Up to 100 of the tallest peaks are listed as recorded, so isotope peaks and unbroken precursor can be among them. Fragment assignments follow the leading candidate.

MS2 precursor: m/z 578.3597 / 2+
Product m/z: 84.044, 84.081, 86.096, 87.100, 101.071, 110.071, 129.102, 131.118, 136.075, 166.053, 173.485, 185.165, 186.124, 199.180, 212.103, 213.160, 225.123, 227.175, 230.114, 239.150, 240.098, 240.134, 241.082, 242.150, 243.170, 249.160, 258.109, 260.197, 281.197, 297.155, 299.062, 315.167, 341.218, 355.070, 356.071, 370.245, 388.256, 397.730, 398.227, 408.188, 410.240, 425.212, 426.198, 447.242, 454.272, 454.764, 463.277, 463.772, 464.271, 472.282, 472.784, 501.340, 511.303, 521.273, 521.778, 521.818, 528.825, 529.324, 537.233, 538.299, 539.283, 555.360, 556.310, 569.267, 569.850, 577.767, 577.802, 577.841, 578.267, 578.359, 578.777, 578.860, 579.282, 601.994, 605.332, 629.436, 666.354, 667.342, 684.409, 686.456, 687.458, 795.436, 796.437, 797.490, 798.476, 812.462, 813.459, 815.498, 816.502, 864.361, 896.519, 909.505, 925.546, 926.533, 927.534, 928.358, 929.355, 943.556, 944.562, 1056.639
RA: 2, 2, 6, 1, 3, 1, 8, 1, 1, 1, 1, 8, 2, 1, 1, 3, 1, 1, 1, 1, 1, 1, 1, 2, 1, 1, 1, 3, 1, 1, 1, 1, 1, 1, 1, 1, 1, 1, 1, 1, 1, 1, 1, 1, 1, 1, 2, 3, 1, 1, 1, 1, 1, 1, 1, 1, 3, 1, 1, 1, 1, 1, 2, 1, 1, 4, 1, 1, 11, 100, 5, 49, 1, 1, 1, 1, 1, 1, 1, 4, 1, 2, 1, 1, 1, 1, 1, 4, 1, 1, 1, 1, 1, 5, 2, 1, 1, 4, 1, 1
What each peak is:
| m/z | ion |
|---|---|
| 260.197 | y2 +KL |
| 388.256 | y3 +Q |
| 501.340 | y4 +L |
| 629.436 | y5 +K |
| 686.456 | y6 +G |
| 815.498 | y7 +E |
| 943.556 | y8 +Q |
| 472.282 | y8^2 |
| 1056.639 | y9 +L |
| 528.825 | y9^2 |
| 213.160 | b2 +VL |
| 341.218 | b3 +Q |
| 896.519 | b8 |
| 243.170 | y2-NH3 |
| 370.245 | y3-H2O |
| 797.490 | y7-H2O |
| 798.476 | y7-NH3 |
| 925.546 | y8-H2O |
| 926.533 | y8-NH3 |
| 463.277 | y8-H2O^2 |
| 463.772 | y8-NH3^2 |
| 185.165 | a2 |
| 569.850 | prec-NH3^2 |
| 578.359 | prec^2 |
| 186.124 | internal-GK |
| 230.114 | internal-QE-CO |
| 240.098 | internal-QE-H2O |
| 242.150 | internal-LQ |
| 258.109 | internal-QE |
| 297.155 | internal-EGK-H2O |
| 315.167 | internal-EGK |
| 84.044 | E-H2O immonium |
| 84.081 | K-NH3 immonium |
| 86.096 | L/I immonium |
| 101.071 | Q immonium |
| 87.100 | L/I immonium+i |
| 464.271 | y8-NH3^2+i |
| 472.784 | y8^2+i |
| 529.324 | y9^2+i |
| 578.860 | prec^2+i |
| 687.458 | y6+i |
| 816.502 | y7+i |
| 927.534 | y8-NH3+i |
| 944.562 | y8+i |
Top candidate: VLQEGKLQKL (high, 99%)
Bonds covered: 8 of 9
Protein: Antigen peptide transporter 2 (TAP2, Q03519)
Protein's organism: Homo sapiens
Stretches of unproven order: K9-L10

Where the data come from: This sample is of Homo sapiens origin. Conditions of this sample: run type: fraction series; strain: SK-N-MC expressing HLA-A*02:01; material: cells; health: Ewing sarcoma; treatment: interferon gamma; dose: 100 IU/mL; time: 24 h; extract: HLA class I peptides (bb7.2 immunoprecipitation); fraction: 6. The peptides were measured without protease digestion. MS/MS on Orbitrap Fusion, fragmentation by HCD.